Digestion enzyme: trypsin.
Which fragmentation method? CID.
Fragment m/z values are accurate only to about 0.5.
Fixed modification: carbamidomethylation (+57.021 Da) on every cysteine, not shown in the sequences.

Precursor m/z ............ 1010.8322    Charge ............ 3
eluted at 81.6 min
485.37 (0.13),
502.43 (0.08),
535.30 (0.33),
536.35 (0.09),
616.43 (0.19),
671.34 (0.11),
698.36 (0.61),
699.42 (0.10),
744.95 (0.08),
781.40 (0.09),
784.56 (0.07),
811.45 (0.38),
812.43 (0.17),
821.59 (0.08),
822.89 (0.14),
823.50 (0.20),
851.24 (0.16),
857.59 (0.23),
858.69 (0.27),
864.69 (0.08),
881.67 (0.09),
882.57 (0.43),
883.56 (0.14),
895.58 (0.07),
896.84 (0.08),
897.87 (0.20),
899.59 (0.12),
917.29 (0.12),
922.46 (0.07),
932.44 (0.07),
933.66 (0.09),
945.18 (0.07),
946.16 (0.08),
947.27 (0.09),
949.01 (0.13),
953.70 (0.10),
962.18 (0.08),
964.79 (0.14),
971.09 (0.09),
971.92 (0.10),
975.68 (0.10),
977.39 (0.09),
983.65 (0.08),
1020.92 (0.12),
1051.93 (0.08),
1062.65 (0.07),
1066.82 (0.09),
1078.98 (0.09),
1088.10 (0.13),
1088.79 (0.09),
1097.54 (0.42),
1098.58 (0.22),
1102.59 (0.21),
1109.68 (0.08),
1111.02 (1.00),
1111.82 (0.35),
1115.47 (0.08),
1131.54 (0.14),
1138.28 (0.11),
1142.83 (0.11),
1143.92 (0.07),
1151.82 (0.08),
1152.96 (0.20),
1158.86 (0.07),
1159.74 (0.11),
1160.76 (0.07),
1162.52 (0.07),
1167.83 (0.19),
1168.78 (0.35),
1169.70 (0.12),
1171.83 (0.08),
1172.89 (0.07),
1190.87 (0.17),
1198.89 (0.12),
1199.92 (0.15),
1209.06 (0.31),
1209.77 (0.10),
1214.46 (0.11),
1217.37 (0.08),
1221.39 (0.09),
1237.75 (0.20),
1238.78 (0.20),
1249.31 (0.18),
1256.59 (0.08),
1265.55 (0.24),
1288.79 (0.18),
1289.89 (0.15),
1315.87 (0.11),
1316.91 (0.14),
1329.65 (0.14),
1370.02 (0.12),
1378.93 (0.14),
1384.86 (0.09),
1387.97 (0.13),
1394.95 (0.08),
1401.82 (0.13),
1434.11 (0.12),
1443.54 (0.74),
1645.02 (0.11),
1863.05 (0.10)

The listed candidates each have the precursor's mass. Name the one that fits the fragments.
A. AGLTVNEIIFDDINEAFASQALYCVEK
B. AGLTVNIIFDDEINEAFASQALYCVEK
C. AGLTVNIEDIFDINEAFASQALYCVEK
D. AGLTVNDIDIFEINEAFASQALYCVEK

D - AGLTVNDIDIFEINEAFASQALYCVEK. The b and y ions that match come to 13 for A, 15 for B, 13 for C and 18 for D.

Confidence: firm
Assignments:
b21^2	1111.02
y5	698.36
y7	882.57
y9	1097.54
y6	811.45
y10	1168.78
y4	535.30
b16^2	858.69
y9 isotope	1098.58
b12	1288.79
y6 isotope	812.43
b12 isotope	1289.89
y7 isotope	883.56
b15^2	822.89
b13	1401.82
b9	899.59
y10 isotope	1169.70
b11	1159.74
b7	671.34
y5 isotope	699.42
b17	1863.05
y4 isotope	536.35
y18^2	1066.82
y20-H2O^2	1171.83
b8	784.56
b11 isotope	1160.76